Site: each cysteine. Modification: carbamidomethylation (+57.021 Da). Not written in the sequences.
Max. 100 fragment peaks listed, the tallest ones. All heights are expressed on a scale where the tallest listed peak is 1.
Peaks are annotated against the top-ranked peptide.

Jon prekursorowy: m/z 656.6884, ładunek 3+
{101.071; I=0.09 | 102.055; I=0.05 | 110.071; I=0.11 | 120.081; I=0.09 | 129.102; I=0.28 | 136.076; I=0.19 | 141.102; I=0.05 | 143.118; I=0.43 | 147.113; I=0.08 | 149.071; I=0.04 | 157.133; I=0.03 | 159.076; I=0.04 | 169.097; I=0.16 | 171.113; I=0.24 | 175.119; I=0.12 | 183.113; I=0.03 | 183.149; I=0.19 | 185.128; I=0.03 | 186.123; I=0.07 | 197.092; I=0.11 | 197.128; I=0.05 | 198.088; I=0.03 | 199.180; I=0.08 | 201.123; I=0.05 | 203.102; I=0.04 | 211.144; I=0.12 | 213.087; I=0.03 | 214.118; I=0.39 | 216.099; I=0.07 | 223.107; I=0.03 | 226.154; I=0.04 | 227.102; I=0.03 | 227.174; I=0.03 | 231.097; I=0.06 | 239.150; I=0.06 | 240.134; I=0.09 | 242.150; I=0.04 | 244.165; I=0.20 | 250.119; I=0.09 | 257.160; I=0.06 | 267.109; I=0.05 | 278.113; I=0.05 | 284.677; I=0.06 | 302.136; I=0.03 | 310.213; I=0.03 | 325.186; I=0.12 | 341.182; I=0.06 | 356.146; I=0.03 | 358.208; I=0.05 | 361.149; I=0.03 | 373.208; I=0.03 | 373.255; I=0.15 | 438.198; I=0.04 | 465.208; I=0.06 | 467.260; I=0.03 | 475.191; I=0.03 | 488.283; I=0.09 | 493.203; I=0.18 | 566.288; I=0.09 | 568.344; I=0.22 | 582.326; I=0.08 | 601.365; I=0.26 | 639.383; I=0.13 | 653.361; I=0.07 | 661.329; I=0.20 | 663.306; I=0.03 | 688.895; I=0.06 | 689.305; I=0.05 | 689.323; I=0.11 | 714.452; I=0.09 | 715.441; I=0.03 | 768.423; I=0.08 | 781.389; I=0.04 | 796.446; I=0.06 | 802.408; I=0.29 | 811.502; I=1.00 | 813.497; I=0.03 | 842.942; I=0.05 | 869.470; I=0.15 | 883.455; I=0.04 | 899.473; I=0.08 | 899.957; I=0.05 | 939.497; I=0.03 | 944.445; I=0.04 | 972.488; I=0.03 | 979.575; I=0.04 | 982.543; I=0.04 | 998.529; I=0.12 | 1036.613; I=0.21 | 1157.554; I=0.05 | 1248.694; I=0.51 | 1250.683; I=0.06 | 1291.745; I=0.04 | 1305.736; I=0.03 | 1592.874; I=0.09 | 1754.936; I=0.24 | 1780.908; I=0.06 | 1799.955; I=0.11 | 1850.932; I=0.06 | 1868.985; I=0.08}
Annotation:
101.071,imm. Q
136.076,imm. Y
175.119,y1
186.123,a2
197.092,b2-NH3
214.118,b2
257.160,y2-NH3
341.182,KPD internal
373.255,y3
438.198,PDGPA internal
488.283,y4
493.203,NYSQ internal
601.365,y5
688.895,y13^2
714.452,y6
796.446,y15^2
811.502,y7
869.470,y16-NH3^2
1036.613,y10
1157.554,b11
1248.694,y12
1754.936,y16
1868.985,y17
Putative peptide: VNYSQKPDGPAPIIDVVR
Estimated confidence: confident, 99%
Other candidates: none
Elemental formula: C88H142N24O27 | Calculated monoisotopic mass: 1967.0476 Da | Intensity explained: 41% | Bond coverage: 12 of 17 | Source protein: Large ribosomal subunit protein uL15 (rpl27a, Q6P2M0) | Residues: 88-105 | Organism: Danio rerio | Measured neutral mass: 1967.043 Da | Order not fixed by the main ion series: S4-Q5, P7-D8, G9-A11

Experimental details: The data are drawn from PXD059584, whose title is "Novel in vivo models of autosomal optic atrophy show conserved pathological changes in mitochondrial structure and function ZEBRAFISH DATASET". Sample: Danio rerio. The sample: material: larval heads. Digested with trypsin. Instrument for these spectra: Q Exactive. These are deconvoluted peaks, so an ion of higher charge, the precursor included, can appear at its 1+ m/z.